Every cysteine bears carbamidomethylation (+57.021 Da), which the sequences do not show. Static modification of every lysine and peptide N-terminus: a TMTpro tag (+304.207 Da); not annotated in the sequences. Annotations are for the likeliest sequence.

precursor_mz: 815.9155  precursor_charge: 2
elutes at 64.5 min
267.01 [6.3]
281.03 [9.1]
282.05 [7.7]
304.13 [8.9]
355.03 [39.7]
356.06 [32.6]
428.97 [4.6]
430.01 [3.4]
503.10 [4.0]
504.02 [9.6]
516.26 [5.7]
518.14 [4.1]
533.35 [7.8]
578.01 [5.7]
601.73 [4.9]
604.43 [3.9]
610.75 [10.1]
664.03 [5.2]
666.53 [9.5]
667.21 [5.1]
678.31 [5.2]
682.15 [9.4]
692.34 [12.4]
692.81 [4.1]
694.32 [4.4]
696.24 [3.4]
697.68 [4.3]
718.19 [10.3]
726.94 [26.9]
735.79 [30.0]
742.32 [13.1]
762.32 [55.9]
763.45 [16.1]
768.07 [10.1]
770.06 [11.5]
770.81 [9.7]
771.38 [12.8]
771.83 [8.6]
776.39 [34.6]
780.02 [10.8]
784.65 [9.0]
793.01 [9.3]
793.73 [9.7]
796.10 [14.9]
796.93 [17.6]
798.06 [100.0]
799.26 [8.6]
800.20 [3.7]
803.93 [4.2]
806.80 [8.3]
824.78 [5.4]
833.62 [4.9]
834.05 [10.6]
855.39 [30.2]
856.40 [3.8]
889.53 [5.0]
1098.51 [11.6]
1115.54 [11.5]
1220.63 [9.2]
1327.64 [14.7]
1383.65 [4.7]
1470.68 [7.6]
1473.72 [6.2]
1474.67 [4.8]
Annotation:
m/z 304.13: y2+ +ER
m/z 516.26: y4+ +PD
m/z 742.32: y6+ +PE
m/z 855.39: y7+ +L
m/z 1098.51: y10+ +AGD
m/z 533.35: b2+ +LD
m/z 604.43: b3+ +A
m/z 776.39: b5+ +GD
m/z 889.53: b6+ +L
m/z 1115.54: b8+ +PE
m/z 1327.64: b10+ +PD
m/z 806.80: parent-H2O++
m/z 856.40: y7+ 13C
Putative IDs:
  LDAGDLPEPDER: highly likely, 90%
Mods: only the fixed ones
Chemical formula: C63[13C]7H112N16[15N]2O26
Calculated monoisotopic mass: 1629.8171 Da
Matched intensity: 20%
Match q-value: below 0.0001
Protein match: Uncharacterized protein (KY5_4996, A0A291QEV6)
Taxon: Streptomyces formicae
Observed mass: 1629.816 Da
Residues whose order the peaks leave open: L1-D2, G4-D5, P7-E8, P9-D10, E11-R12

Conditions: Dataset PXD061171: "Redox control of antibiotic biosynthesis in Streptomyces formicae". Sample origin: Streptomyces formicae. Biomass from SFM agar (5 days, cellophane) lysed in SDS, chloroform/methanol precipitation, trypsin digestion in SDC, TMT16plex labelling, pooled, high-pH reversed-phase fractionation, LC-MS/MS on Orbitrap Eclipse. The protease here was trypsin. The peptide ions were fragmented by CID; the mass spectrometer was Orbitrap Eclipse. Fragment masses are of low resolution, good to about 0.5 m/z.